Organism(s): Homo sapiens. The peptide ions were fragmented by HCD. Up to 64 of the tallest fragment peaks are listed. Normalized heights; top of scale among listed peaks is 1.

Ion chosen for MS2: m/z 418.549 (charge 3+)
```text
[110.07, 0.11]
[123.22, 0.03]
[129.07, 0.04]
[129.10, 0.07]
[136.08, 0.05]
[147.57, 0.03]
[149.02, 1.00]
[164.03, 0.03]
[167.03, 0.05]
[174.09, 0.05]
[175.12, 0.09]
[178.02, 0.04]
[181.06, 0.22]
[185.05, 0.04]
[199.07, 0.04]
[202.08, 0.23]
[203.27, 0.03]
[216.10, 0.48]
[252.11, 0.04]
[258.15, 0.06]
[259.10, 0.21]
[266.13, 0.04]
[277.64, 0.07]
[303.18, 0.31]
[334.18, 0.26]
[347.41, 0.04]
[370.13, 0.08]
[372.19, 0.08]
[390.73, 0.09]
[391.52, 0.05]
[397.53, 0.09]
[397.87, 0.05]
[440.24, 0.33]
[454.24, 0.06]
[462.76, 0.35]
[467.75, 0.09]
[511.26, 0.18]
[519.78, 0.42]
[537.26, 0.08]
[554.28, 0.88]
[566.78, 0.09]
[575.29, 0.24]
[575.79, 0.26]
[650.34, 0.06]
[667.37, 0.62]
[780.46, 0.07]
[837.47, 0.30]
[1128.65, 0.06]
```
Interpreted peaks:
175.12,y1+
303.18,y2+
440.24,y3+
554.28,y4+
277.64,y4++
667.37,y5+
334.18,y5++
390.73,y6++
837.47,y7+
462.76,y8++
519.78,y9++
216.10,b2+
650.34,y5-NH3+
454.24,y8-NH3++
511.26,y9-NH3++
575.29,y10-NH3++
199.07,b2-NH3+
174.09,int. NS-CO
202.08,int. NS
252.11,int. NH
258.15,int. SGL
259.10,int. NSG
266.13,int. HQ
372.19,int. NSGL
110.07,imm(H)
575.79,y10-NH3++ isotope
Rank 1: SQNSGLINHQR
Reliability: 99%
Formula: C50H84N20O18
Calculated mass: 1252.6272 Da
Intensity explained: 72%
Cleavages seen: 9 of 10
From protein: Zinc finger protein 24 (ZNF24, P17028)
Residues: 317-327
Species: Homo sapiens
Neutral mass: 1252.625 Da